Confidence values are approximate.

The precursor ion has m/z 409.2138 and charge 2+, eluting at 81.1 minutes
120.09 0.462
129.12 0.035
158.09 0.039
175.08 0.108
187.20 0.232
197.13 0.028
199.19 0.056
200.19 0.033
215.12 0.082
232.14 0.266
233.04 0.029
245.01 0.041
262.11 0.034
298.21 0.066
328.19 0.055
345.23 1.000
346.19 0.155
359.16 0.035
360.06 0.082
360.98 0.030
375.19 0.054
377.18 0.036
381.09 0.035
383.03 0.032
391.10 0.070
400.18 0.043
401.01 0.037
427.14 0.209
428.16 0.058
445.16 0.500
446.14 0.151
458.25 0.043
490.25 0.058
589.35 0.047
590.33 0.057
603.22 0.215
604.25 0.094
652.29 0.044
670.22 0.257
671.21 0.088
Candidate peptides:
#1 WGTTQPK	doubtful
#2 TIAPC(cam)QK	doubtful
The evidence is split between these peptides.
Assigned peaks for the first candidate: 129.12 (y1-H2O+), 345.23 (b3+), 400.18 (p-H2O++)

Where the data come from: Proteolysis was carried out with trypsin. Peptides were fragmented with HCD. Fragments were measured at unit resolution, so match them within 0.5 m/z.